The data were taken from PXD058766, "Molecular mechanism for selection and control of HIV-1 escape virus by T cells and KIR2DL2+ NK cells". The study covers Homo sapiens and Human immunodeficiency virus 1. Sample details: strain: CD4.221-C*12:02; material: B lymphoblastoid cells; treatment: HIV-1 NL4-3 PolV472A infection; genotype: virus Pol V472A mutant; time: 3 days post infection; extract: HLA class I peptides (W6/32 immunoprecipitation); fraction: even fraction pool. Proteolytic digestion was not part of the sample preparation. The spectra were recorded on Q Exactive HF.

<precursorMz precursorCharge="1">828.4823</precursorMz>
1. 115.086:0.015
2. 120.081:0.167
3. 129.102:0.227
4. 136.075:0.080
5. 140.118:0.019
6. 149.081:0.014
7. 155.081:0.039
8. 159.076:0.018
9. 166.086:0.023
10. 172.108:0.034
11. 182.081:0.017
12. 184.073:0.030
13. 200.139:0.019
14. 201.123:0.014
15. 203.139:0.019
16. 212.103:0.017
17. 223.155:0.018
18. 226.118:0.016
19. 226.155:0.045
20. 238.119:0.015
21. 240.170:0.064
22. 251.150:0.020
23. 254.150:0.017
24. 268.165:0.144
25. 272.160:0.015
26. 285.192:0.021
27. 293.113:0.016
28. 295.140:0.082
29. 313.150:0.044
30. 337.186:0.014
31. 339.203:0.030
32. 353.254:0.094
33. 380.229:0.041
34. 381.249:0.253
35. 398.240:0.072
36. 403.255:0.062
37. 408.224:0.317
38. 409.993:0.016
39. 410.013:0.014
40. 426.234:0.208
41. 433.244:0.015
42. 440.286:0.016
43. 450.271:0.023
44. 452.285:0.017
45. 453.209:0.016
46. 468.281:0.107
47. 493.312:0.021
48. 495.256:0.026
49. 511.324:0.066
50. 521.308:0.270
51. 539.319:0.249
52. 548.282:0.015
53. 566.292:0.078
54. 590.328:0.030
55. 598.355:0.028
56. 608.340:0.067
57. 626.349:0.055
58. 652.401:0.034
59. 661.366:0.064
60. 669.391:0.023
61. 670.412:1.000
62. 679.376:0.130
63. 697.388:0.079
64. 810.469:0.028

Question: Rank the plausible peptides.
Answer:
1. SAPGIISAL [99%]

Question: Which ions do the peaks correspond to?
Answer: y2 203.139; y4 403.255; y7 670.412; b2 159.076; b4 313.150; b5 426.234; b6 539.319; b7 626.349; b8 697.388; y3-H2O 272.160; y7-H2O 652.401; b4-H2O 295.140; b5-H2O 408.224; b6-H2O 521.308; b7-H2O 608.340; b8-H2O 679.376; a5 398.240; a6 511.324; a7 598.355; a8 669.391; precursor-H2O 810.469; int(PG) 155.081; int(IS) 201.123; int(APG) 226.118; int(PGI) 268.165; int(APGI) 339.203; int(PGII) 381.249; int(PGIIS) 468.281

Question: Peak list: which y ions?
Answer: y2, y4 and y7.

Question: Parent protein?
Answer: Coiled-coil domain-containing protein 14 (CCDC14, Q49A88, Homo sapiens), residues 745 to 753.

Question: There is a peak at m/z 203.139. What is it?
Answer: The ion at m/z 203.139 is y2, corresponding to the last 2 residues (AL), charge 1+.

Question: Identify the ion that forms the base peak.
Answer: The ion y7 gives the peak at m/z 670.412; it corresponds to the last 7 residues (PGIISAL), charge 1+.